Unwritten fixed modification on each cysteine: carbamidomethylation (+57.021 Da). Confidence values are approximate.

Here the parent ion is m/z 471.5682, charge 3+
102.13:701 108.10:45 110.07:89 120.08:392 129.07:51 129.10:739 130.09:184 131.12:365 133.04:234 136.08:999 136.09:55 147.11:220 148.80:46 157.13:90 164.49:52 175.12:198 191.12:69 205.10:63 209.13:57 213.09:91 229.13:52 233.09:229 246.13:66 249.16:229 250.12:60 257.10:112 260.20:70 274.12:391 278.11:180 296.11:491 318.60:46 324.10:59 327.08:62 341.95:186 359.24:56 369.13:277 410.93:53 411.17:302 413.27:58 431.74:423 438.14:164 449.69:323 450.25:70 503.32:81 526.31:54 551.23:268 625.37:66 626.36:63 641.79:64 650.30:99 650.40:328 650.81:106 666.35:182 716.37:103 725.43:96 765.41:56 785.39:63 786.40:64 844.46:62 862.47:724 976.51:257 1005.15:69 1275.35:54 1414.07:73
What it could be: {"LCYNPDFDKLK": "99%"}
Monoisotopic mass: 1411.6806 Da | Precursor mass error: +1.5 ppm | Share of listed intensity explained: 56% | Backbone bonds with an ion: 9 of 10 | Observed mass: 1411.683 Da | Residues whose order the peaks leave open: D8-K9
Matched peaks: y1 at 147.11, y2 at 260.20, y4 at 503.32, y5 at 650.40, y6 at 765.41, y7 at 862.47, y7^2+ at 431.74, y8 at 976.51, y10^2+ at 650.30, b2 at 274.12, b4 at 551.23, y1-H2O at 129.10, y1-NH3 at 130.09, y7-H2O at 844.46, y10-NH3^2+ at 641.79, a2 at 246.13, internal-PD at 213.09, internal-YN-CO at 250.12, internal-YN at 278.11, internal-CY-CO at 296.11, internal-CY at 324.10, immonium F at 120.08, immonium C(cam) at 133.04, immonium Y at 136.08

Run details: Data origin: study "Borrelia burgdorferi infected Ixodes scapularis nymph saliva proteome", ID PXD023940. Recorded for this sample: organism: Ixodes scapularis; material: saliva. The proteins underwent trypsin digestion. Source instrument: Q Exactive.